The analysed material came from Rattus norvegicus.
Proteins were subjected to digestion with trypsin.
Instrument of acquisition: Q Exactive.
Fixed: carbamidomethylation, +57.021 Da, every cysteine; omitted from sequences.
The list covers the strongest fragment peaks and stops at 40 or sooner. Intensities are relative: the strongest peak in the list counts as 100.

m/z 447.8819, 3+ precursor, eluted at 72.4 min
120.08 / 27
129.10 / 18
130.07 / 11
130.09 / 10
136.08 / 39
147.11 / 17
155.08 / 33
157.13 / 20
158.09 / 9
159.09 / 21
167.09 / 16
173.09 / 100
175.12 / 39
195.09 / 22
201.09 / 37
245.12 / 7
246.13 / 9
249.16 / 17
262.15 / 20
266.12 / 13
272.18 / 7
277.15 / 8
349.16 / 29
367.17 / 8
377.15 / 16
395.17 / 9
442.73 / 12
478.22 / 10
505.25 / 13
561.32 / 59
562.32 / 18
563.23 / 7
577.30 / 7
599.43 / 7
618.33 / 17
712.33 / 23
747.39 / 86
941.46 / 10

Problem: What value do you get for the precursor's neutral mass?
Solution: That works out to 1340.624 Da: (m/z − 1.00728) × 3.

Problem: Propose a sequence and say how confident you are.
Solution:
  AEEAGHWLWSR (99%)

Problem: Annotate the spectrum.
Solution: 175.12 y(1); 262.15 y(2); 561.32 y(4); 747.39 y(5); 442.73 y(6)^2+; 941.46 y(7); 201.09 b(2); 158.09 y(1)-NH3; 245.12 y(2)-NH3; 173.09 a(2); 167.09 int(GH-CO); 195.09 int(GH); 266.12 int(AGH); 395.17 int(EAGH); 159.09 W immonium

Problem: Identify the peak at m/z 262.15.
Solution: mz=262.15; ion=y(2); description=the last 2 residues (SR), charge 1+